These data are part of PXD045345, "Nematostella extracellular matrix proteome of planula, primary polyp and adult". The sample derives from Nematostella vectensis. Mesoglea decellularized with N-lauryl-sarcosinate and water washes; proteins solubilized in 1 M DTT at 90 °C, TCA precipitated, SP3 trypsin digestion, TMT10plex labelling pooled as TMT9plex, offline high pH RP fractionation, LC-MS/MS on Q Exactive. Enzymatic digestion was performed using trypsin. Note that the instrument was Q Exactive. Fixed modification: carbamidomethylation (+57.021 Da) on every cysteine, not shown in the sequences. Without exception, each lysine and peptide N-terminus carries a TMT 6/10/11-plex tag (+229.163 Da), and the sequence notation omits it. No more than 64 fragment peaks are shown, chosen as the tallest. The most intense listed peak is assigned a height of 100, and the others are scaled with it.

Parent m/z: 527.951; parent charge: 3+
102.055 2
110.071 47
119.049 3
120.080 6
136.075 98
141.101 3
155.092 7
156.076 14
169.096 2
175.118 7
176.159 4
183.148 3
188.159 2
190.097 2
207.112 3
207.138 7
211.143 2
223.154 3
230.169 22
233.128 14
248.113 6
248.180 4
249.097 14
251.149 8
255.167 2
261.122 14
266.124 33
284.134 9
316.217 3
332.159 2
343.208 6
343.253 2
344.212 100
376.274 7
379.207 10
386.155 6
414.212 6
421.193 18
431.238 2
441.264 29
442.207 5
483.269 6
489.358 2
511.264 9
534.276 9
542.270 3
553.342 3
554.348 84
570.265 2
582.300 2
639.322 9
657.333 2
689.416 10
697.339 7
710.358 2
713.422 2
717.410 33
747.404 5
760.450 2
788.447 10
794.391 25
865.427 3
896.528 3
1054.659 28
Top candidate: NPLYAPYLHQH
Estimated confidence: confident
Also possible: none close
Molecular formula: C72[13C]4H109N18[15N]O18
Theoretical neutral mass: 1580.8303 Da
Intensity explained: 81%
Bonds covered: 10 of 10
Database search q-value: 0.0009
Protein match: phosphatidylinositol-3,5-bisphosphate 3-phosphatase (NEMVEDRAFT_v1g241000, A7RVM7)
Location: 513-523
Protein's organism: Nematostella vectensis
Cleavage: one end was not made by the enzyme
Order not shown by the fragments: none
Fragment annotation: [(344.212, "b1"), (136.075, "Y immonium"), (554.348, "b3"), (110.071, "H immonium"), (717.410, "b4"), (266.124, "y2-H2O"), (441.264, "b2"), (794.391, "y6"), (230.169, "whole tag"), (421.193, "y3"), (156.076, "y1"), (233.128, "int. PY-CO"), (261.122, "int. PY"), (788.447, "b5"), (379.207, "int. LHQ"), (689.416, "a4"), (284.134, "y2"), (639.322, "int. PYLHQ"), (511.264, "int. PYLH"), (534.276, "y4"), (251.149, "int. LH"), (697.339, "y5"), (414.212, "int. YLH"), (316.217, "a1"), (542.270, "int. YLHQ"), (865.427, "y7"), (223.154, "int. LH-CO"), (183.148, "int. PL-CO"), (141.101, "int. AP-CO"), (169.096, "int. AP"), (332.159, "int. YAP"), (211.143, "int. PL"), (760.450, "a5")]